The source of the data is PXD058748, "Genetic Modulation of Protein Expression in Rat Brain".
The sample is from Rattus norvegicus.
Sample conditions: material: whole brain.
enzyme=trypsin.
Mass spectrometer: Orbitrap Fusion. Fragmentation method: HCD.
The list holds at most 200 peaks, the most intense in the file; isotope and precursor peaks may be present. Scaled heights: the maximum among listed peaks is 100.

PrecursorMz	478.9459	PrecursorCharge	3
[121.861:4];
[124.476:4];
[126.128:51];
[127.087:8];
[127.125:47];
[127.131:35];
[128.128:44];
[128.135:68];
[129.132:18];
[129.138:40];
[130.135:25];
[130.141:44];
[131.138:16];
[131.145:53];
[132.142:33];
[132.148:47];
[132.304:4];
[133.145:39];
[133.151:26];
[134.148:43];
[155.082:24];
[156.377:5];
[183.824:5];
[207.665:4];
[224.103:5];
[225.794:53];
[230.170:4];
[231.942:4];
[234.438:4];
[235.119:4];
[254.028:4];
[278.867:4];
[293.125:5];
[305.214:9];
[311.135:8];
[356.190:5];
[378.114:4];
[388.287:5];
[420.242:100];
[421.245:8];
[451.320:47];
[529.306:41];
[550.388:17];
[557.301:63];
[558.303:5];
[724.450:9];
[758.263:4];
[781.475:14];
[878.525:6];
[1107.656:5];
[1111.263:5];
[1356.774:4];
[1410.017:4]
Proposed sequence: (tmtpro)-DHPGSSVK(tmtpro) (very high, 99%)
Monoisotopic mass: 1433.8124 Da; Error: +2.4 ppm; From protein: Sodium channel protein type 2 subunit alpha (Scn2a, P04775); Measured neutral mass: 1433.816 Da; Order not shown by the fragments: none
Fragment ions: 126.128 = reporter, 127.087 = internal-PG-CO, 127.125 = reporter, 127.131 = reporter, 128.128 = reporter, 128.135 = reporter, 129.132 = reporter, 129.138 = reporter, 130.135 = reporter, 130.141 = reporter, 131.138 = reporter, 131.145 = reporter, 132.142 = reporter, 132.148 = reporter, 133.145 = reporter, 133.151 = reporter, 134.148 = reporter, 155.082 = internal-PG, 235.119 = internal-HP, 305.214 = intact tag, 356.190 = b4^2, 420.242 = b1, 421.245 = b1+i, 451.320 = y1, 529.306 = a2, 550.388 = y2, 557.301 = b2, 558.303 = b2+i, 724.450 = y4, 781.475 = y5, 878.525 = y6